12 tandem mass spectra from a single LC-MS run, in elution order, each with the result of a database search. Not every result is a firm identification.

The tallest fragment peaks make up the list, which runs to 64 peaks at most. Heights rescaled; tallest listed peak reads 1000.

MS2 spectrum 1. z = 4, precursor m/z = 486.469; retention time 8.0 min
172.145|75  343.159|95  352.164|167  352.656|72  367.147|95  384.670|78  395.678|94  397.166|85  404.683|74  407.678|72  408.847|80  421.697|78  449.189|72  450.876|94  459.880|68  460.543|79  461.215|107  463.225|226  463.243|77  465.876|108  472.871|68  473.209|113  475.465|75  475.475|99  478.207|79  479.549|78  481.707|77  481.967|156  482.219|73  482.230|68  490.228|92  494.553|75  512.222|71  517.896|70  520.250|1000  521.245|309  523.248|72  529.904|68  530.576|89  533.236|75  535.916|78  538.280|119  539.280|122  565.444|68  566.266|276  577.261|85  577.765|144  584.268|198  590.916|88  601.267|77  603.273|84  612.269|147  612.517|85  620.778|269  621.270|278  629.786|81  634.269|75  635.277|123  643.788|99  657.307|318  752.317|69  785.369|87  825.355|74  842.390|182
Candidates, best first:
- (cam)-HGSGLGHSSSHGQHGSGSGR, 0.25
- H(cam)GSGLGHSSSHGQHGSGSGR, 0.10
What each peak is (top candidate): 343.159 = b7-H2O++, 352.164 = b7++, 384.670 = y8-NH3++, 395.678 = b8++, 421.697 = y9++, 459.880 = y14+++, 463.225 = y5, 481.707 = y10-NH3++, 481.967 = parent-H2O++++, 482.219 = parent-NH3++++, 490.228 = y10++, 520.250 = y6, 566.266 = b6, 577.261 = y12++, 612.269 = y13-NH3++, 620.778 = y13++, 635.277 = b13-NH3++, 643.788 = b13++, 657.307 = y7, 785.369 = y8, 825.355 = y9-NH3, 842.390 = y9

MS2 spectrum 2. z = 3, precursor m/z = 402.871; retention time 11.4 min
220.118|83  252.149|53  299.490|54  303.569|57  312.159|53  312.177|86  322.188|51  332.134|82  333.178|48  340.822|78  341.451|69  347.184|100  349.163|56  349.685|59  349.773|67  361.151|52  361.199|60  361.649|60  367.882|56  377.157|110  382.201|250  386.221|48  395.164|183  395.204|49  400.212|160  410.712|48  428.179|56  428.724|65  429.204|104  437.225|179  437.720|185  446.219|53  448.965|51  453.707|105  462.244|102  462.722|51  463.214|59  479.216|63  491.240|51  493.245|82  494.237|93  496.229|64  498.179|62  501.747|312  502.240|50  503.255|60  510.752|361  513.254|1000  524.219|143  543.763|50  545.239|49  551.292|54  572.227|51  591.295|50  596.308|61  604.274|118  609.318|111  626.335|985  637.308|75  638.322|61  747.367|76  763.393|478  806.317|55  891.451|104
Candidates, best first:
- SVEQHINSHR, 0.99
Elemental formula: C49H79N19O17
Share of listed intensity explained: 57%
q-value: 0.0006
Taxon: Homo sapiens
What each peak is: 312.177 = y2, 377.157 = int. EQH-H2O, 382.201 = y6++, 395.164 = int. EQH, 437.225 = y7-H2O++, 437.720 = y7-NH3++, 494.237 = int. VEQH, 496.229 = y4-NH3, 501.747 = y8-H2O++, 502.240 = y8-NH3++, 510.752 = y8++, 513.254 = y4, 626.335 = y5, 763.393 = y6, 891.451 = y7

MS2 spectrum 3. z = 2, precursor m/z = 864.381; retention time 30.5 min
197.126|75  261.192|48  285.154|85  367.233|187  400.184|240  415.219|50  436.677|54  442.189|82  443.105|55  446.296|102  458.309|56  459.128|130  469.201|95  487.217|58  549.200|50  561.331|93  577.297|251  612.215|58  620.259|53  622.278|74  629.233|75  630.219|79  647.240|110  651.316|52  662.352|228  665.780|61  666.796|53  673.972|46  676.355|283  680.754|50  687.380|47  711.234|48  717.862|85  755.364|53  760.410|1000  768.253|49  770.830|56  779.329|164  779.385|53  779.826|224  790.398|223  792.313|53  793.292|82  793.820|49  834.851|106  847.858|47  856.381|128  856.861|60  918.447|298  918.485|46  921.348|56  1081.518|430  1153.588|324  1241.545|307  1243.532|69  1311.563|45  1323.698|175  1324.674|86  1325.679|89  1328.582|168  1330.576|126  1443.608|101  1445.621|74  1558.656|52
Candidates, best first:
- AVNDSC(cam)YQNDDSVLK, 0.99
Elemental formula: C70H110N20O29S
Share of listed intensity explained: 44%
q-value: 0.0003
Taxon: Homo sapiens
What each peak is: 285.154 = b3, 400.184 = b4, 415.219 = int. DSVL, 446.296 = y4, 469.201 = b5-H2O, 487.217 = b5, 561.331 = y5, 629.233 = b6-H2O, 630.219 = b6-NH3, 647.240 = b6, 676.355 = y6, 770.830 = y13-NH3++, 779.329 = y13++, 779.826 = y13++ 13C, 790.398 = y7, 792.313 = b7-H2O, 793.292 = b7-NH3, 918.447 = y8, 921.348 = b8-NH3, 1081.518 = y9, 1241.545 = y10, 1311.563 = y11-NH3, 1328.582 = y11, 1443.608 = y12

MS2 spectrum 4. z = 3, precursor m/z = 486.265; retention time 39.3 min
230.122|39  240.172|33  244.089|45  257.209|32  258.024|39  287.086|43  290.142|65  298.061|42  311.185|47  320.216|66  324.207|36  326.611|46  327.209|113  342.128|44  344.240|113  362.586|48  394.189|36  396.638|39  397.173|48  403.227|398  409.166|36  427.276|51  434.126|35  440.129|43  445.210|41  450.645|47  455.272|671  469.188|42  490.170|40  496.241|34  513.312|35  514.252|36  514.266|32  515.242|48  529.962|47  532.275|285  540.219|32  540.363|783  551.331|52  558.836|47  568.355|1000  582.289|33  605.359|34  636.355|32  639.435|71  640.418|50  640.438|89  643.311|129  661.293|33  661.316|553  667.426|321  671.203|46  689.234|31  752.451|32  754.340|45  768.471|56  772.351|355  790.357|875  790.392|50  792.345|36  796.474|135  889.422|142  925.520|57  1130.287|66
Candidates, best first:
- (cam)-RIQLVEEELDR, 0.70
What each peak is: 290.142 = y2, 327.209 = b2, 403.227 = y3, 427.276 = a3, 445.210 = y7++, 455.272 = b3, 514.266 = y4-H2O, 515.242 = y4-NH3, 532.275 = y4, 540.363 = a4, 551.331 = b4-NH3, 568.355 = b4, 643.311 = y5-H2O, 661.316 = y5, 667.426 = b5, 768.471 = a6, 772.351 = y6-H2O, 790.357 = y6, 796.474 = b6, 889.422 = y7, 925.520 = b7

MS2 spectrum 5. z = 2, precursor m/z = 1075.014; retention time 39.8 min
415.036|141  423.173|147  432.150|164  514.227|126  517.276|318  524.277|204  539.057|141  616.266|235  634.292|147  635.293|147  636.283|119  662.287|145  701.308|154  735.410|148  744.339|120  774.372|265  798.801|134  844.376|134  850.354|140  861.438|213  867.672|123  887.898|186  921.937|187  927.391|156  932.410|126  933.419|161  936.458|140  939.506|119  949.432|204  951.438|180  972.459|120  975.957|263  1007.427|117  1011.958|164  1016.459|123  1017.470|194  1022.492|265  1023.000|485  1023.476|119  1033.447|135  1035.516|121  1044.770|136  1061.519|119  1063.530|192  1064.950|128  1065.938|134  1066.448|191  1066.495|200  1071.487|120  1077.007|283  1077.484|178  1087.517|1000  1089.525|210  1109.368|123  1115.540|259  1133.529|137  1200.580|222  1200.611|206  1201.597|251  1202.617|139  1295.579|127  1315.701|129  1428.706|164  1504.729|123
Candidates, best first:
- TVTGSGMSEVIANQGAENVER, 0.90
Elemental formula: C86H145N27O35S
Share of listed intensity explained: 29%
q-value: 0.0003
Taxon: Homo sapiens
What each peak is: 517.276 = y4, 616.266 = b7-H2O, 634.292 = b7, 774.372 = y7, 850.354 = b9, 949.432 = b10, 1016.459 = y9, 1066.495 = parent-NH3++, 1087.517 = y10, 1115.540 = b12-H2O, 1133.529 = b12, 1200.611 = y11, 1428.706 = y13

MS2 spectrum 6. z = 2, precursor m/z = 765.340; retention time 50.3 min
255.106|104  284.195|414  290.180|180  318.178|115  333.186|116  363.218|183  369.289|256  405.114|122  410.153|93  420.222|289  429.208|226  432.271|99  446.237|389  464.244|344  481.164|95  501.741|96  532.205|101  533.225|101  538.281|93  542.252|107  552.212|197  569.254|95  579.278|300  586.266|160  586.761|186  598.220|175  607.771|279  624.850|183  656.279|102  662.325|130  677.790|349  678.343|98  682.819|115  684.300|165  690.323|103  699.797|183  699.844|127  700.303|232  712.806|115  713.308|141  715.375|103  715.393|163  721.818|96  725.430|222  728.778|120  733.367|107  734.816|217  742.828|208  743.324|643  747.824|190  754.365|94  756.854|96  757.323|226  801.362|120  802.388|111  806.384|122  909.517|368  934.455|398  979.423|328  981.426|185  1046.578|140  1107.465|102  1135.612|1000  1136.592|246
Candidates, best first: not identified

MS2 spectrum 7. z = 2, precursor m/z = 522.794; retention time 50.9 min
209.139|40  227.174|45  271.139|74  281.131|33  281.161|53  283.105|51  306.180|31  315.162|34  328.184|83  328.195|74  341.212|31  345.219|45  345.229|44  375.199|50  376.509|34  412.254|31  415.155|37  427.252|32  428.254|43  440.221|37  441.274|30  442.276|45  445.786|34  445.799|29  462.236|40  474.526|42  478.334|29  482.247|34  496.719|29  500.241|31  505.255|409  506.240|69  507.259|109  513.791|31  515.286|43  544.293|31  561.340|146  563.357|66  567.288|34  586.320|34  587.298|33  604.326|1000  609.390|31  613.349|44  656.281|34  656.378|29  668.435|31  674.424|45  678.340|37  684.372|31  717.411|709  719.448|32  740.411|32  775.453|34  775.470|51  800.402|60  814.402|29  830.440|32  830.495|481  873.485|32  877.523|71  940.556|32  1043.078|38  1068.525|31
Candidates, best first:
- DVLLVC(cam)IGR, 0.99
Elemental formula: C45H81N13O13S
Share of listed intensity explained: 56%
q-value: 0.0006
Taxon: Homo sapiens
What each peak is: 328.184 = b3, 328.195 = y3-NH3, 345.229 = y3, 441.274 = b4, 505.255 = y4, 513.791 = parent-H2O++, 587.298 = y5-NH3, 604.326 = y5, 717.411 = y6, 830.495 = y7

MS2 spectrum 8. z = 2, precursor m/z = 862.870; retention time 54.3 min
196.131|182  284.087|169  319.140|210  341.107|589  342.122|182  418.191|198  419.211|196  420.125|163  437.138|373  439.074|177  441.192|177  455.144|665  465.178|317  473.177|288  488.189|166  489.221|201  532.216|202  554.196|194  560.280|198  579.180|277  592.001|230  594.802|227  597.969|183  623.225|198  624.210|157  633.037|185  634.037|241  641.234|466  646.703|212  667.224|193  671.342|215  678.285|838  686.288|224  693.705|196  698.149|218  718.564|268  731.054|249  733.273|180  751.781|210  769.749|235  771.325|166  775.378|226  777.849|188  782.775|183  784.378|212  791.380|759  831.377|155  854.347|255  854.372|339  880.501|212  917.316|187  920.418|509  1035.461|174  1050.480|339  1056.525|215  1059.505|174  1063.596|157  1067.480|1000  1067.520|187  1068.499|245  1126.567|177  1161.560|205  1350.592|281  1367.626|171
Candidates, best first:
- GNEGNWFEIEMNER, 0.75
What each peak is: 284.087 = b3-NH3, 341.107 = b4-NH3, 455.144 = b5-NH3, 532.216 = y4-NH3, 641.234 = b6-NH3, 678.285 = y5, 791.380 = y6, 854.347 = parent-NH3++, 920.418 = y7, 1067.480 = y8, 1350.592 = y10-NH3, 1367.626 = y10

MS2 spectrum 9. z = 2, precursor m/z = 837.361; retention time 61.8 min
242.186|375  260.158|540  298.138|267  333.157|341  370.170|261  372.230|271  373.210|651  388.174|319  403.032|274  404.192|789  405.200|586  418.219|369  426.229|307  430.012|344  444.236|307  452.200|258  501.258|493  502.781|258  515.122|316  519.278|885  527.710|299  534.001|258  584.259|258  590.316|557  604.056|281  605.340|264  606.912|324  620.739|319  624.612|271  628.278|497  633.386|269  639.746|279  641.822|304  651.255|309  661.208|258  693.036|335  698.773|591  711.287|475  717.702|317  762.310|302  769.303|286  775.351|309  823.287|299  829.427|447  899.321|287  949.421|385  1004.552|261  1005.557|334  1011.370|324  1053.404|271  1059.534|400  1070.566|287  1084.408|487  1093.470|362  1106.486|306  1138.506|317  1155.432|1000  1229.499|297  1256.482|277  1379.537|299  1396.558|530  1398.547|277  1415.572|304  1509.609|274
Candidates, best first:
- NAFAC(cam)FDEEATGTIQ, 0.99
Elemental formula: C71H104N18O27S
Share of listed intensity explained: 32%
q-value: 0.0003
What each peak is: 260.158 = y2, 333.157 = b3, 373.210 = int. TGTI, 404.192 = b4, 501.258 = y5-H2O, 519.278 = y5, 590.316 = y6, 711.287 = b6, 1084.408 = b9, 1093.470 = y10-NH3, 1155.432 = b10, 1256.482 = b11, 1396.558 = b13-H2O, 1509.609 = b14-H2O

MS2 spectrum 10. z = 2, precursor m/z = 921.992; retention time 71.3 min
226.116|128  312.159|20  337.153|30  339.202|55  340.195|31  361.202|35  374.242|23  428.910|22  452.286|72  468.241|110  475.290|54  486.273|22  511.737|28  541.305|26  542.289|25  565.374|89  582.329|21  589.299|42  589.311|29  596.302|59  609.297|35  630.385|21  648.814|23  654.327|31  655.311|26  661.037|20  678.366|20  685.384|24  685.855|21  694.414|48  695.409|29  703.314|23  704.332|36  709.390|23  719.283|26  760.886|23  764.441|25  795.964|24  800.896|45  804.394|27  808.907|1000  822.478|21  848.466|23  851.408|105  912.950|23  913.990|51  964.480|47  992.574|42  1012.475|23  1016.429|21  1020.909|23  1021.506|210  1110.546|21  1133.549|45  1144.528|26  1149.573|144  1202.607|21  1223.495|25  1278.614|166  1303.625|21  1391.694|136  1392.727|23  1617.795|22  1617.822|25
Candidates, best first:
- LLPQLEQGLFDDLWR, 0.99
Elemental formula: C86H131N21O24
Share of listed intensity explained: 61%
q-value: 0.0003
Taxon: Homo sapiens
What each peak is: 339.202 = int. LPQ, 361.202 = y2, 452.286 = b4, 565.374 = b5, 589.311 = y4, 596.302 = int. PQLEQ, 694.414 = b6, 704.332 = y5, 808.907 = y13++, 822.478 = b7, 851.408 = y6, 964.480 = y7, 992.574 = b9, 1021.506 = y8, 1149.573 = y9, 1278.614 = y10, 1391.694 = y11

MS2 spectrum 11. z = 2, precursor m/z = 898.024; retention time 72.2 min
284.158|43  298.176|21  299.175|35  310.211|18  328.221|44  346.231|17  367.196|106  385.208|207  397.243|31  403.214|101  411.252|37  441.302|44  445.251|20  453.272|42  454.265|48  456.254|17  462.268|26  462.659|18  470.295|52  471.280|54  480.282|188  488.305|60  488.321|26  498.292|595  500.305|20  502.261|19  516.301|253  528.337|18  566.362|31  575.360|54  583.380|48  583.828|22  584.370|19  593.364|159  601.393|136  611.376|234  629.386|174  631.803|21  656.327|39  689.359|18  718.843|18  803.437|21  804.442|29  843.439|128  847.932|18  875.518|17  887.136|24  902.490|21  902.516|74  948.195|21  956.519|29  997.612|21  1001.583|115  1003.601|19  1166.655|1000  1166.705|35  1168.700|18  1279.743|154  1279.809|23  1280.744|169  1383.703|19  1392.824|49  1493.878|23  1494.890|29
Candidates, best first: unidentified

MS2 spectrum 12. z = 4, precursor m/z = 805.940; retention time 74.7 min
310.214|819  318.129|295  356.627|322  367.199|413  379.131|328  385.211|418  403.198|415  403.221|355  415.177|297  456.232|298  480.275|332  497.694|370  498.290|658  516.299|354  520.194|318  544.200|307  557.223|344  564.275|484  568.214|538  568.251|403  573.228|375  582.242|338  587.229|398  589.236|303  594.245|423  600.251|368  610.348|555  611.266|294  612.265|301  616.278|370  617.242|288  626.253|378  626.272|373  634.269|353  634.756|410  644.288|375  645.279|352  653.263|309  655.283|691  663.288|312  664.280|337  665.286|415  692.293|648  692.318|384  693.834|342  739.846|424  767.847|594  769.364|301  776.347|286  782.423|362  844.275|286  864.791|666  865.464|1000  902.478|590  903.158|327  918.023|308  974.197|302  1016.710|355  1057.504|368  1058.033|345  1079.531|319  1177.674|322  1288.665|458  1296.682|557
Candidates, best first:
- STLTLIPLLGVH(cam)EVVFAFVTDEHAQGTLR, 0.25
- STLTLIPLLGVHE(cam)VVFAFVTDEHAQGTLR, 0.10
What each peak is (top candidate): 385.211 = b4-H2O, 403.221 = b4, 456.232 = y8++, 498.290 = b5-H2O, 516.299 = b5, 564.275 = y10++, 782.423 = y7, 864.791 = y23+++, 902.478 = y24+++, 1296.682 = y23++

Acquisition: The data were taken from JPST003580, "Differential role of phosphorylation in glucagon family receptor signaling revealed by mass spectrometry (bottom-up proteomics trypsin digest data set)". Sample species: Homo sapiens. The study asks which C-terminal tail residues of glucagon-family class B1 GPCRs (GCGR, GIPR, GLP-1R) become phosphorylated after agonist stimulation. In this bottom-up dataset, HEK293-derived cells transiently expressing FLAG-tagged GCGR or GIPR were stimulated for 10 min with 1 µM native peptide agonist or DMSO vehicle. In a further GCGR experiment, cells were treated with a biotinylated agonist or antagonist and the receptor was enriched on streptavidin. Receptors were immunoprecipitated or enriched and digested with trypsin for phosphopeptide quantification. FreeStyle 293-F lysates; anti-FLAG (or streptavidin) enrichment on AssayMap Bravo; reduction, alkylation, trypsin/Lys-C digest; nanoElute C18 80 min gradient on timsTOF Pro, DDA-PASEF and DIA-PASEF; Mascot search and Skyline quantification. Sample details: strain: FreeStyle 293-F; material: cells; treatment: vehicle (DMSO); time: 10 min. The enzyme used for digestion was trypsin.